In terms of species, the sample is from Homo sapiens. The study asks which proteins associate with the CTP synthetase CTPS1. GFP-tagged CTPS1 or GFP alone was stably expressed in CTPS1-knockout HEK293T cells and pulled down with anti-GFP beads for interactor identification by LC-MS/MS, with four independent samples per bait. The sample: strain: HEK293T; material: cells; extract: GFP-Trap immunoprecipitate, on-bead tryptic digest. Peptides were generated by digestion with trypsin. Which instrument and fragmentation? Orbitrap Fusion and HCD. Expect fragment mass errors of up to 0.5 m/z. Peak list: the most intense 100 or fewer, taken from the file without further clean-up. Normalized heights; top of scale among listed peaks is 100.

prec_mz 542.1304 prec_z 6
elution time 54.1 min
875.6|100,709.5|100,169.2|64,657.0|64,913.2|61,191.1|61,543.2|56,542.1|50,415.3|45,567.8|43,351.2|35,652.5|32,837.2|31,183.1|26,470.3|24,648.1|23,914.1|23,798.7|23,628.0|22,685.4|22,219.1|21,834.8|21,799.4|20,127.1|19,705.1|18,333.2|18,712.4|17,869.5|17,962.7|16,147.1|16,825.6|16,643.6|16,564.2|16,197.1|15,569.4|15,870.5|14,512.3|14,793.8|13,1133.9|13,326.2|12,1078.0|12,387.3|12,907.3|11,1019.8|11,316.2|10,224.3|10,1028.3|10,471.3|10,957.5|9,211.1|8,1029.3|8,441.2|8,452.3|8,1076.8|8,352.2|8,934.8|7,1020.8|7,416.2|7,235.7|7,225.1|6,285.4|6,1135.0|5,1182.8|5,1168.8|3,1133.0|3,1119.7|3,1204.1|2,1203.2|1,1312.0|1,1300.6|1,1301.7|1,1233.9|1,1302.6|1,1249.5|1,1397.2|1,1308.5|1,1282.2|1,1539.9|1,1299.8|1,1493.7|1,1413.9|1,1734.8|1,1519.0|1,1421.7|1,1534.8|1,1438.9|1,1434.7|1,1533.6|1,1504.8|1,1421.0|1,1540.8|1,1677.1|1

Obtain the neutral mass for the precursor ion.
The neutral mass is 3246.739 Da, from (m/z − 1.00728) × 6.

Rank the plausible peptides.
M(ox)APVPLDDSNRPASLTKDRLLASTLVHSVK
Conf.: 99%

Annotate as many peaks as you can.
y24³⁺ (875.6), y25³⁺ (913.2), a2 (191.1), b4 (415.3), y23³⁺ (837.2), y4 (470.3), y22³⁺ (798.7), b2 (219.1), y15²⁺ (834.8), y3 (333.2), a7 (712.4), y1 (147.1), y15-H2O²⁺ (825.6), y5 (569.4), b5 (512.3), b22³⁺ (793.8), a4 (387.3), b3 (316.2), y4 isotope (471.3), y4-H2O (452.3), y17²⁺ (934.8), b4 isotope (416.2), y4²⁺ (235.7), y5²⁺ (285.4)

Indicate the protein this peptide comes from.
Bcl-2-associated transcription factor 1 (BCLAF1, Q9NYF8), residues 551 to 580.